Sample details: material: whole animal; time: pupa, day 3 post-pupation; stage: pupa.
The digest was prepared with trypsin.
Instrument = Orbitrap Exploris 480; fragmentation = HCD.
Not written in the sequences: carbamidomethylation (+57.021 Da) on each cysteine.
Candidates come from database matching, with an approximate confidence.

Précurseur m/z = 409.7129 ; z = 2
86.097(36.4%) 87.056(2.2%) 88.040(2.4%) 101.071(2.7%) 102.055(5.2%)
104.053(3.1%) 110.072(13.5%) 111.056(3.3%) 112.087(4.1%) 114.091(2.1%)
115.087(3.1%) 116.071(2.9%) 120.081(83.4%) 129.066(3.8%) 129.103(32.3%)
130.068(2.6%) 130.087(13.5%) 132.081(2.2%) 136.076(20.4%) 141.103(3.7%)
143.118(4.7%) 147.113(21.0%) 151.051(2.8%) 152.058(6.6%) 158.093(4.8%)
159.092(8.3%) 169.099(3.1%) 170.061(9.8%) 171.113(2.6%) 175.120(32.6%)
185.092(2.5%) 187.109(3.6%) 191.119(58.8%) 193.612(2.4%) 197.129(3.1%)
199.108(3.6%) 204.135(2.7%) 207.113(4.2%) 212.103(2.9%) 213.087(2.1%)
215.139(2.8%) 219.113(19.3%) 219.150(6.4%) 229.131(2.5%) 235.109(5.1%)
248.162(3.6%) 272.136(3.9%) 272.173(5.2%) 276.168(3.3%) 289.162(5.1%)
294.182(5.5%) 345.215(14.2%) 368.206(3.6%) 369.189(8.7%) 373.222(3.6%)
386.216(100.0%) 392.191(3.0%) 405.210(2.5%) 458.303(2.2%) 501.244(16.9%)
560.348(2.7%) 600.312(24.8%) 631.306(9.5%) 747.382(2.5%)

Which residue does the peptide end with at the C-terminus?
R (arginine).

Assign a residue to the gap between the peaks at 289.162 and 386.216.
The gap is 97.054, which matches proline (P), residue mass 97.053.

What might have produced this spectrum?
AFVDPNR
Probability correct: 0.99

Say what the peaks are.
386.22 -> y_3; 120.08 -> Imm-F; 191.12 -> a_2; 175.12 -> y_1; 600.31 -> y_5; 219.11 -> b_2; 501.24 -> y_4; 369.19 -> y_3-NH3; 289.16 -> y_2; 158.09 -> y_1-NH3; 112.09 -> Imm-R-NH3; 272.14 -> y_2-NH3; 368.21 -> y_3-H2O; 212.10 -> internal PN; 185.09 -> internal DP-CO; 747.38 -> y_6; 88.04 -> Imm-D; 87.06 -> Imm-N; 213.09 -> internal DP